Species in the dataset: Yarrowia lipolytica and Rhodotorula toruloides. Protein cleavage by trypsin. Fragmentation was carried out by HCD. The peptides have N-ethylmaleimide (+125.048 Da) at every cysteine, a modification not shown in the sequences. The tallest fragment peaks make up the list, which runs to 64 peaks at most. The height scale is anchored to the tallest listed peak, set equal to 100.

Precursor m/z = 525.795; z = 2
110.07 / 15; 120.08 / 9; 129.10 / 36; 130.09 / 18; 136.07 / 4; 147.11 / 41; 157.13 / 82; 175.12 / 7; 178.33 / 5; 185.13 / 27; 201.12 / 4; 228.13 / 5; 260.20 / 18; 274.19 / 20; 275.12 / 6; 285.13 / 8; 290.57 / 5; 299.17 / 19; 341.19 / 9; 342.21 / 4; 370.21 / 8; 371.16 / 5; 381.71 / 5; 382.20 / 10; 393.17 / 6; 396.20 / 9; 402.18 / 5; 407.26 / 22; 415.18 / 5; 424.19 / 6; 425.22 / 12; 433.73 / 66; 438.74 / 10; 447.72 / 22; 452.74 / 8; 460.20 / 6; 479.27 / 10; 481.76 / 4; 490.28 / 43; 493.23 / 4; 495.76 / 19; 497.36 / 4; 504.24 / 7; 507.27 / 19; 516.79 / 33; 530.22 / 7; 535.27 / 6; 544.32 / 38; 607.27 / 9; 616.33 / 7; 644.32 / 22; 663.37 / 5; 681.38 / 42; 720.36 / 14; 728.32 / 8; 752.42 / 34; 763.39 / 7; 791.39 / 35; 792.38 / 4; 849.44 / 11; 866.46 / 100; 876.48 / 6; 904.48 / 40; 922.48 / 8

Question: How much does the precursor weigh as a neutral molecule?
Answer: Taking the proton mass 1.00728 off the m/z and then multiplying by 2 gives 1049.575 Da.

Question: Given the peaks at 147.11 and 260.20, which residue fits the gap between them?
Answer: The residue matching the gap of 113.09 is leucine or isoleucine (L/I), residue mass 113.08.

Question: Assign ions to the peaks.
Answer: y1 +K = 147.11, y2 +L = 260.20, y3 +F = 407.26, y4 +H = 544.32, y5 +H = 681.38, y5++ = 341.19, y6 +A = 752.42, y7 +N = 866.46, y7++ = 433.73, y8++ +L = 490.28, b2 +AL = 185.13, b3 +N = 299.17, b4 +A = 370.21, b5 +H = 507.27, b6 +H = 644.32, b7 +F = 791.39, b7++ = 396.20, b8 +L = 904.48, b8++ = 452.74, y1-H2O = 129.10, y1-NH3 = 130.09, y7-NH3 = 849.44, y7-NH3++ = 425.22, y8-NH3++ = 481.76, a2 = 157.13, a4 = 342.21, a5 = 479.27, a6 = 616.33, a7 = 763.39, a8 = 876.48, p-H2O++ = 516.79, LN internal = 228.13, HH internal = 275.12, HF internal = 285.13, NAHH internal = 460.20, AHHF internal = 493.23, HHFL internal = 535.27, H immonium = 110.07, F immonium = 120.08

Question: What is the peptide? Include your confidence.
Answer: ALNAHHFLK, probability 0.99

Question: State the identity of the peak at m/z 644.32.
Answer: m/z 644.32 is due to b6, that is, the first 6 residues (ALNAHH), charge 1+.